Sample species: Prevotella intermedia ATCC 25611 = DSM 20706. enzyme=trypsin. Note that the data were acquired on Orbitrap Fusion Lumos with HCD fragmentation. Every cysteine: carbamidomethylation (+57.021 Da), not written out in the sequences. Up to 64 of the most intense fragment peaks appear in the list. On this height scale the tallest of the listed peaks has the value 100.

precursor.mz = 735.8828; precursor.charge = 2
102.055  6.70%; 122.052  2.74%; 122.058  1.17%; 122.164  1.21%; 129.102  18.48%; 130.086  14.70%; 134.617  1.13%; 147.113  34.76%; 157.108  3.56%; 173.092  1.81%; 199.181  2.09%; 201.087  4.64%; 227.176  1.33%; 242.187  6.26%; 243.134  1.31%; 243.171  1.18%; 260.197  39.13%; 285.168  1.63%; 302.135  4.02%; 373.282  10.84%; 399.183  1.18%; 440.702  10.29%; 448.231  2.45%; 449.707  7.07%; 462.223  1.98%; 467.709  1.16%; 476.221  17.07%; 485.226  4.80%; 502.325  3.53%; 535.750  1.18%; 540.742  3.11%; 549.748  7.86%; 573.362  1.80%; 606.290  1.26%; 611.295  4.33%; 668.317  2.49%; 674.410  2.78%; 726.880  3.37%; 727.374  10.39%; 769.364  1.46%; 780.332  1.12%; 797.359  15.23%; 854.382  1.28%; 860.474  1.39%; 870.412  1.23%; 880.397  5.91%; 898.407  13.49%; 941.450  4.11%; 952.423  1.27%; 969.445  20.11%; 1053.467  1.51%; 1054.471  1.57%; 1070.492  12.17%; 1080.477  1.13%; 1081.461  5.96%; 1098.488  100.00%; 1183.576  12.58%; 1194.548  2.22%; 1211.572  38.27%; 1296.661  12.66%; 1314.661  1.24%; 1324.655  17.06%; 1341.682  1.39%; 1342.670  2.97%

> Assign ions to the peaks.
102.06 Imm-E
129.10 y1-H2O
130.09 y1-NH3
147.11 y1
173.09 internal TA
199.18 internal IL-CO
201.09 internal AE
227.18 internal IL
242.19 y2-H2O
243.13 internal EI
243.17 y2-NH3
260.20 y2
285.17 b2
302.14 internal ETA
373.28 y3
399.18 b6^2
440.70 b7-H2O^2
448.23 b3
449.71 b7^2
476.22 b8-H2O^2
485.23 b8^2
502.33 y4
540.74 b9-H2O^2
549.75 b9^2
573.36 y5
606.29 b10^2
611.30 b4
668.32 b5
674.41 y6
726.88 prec-H2O^2
727.37 prec-NH3^2
769.36 a6
780.33 b6-NH3
797.36 b6
860.47 y8
870.41 a7
880.40 b7-H2O
898.41 b7
941.45 a8
952.42 b8-NH3
969.45 b8
1070.49 a9
1080.48 b9-H2O
1081.46 b9-NH3
1098.49 b9
1183.58 a10
1194.55 b10-NH3
1211.57 b10
1296.66 y11-H2O
1314.66 y11
1324.66 b11

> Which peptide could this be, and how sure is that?
RQYYGETAEILK
Certainty: 99%
Other possibilities: none close

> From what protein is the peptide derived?
Triosephosphate isomerase (tpiA, A0A2M8TS90), residues 553 to 564.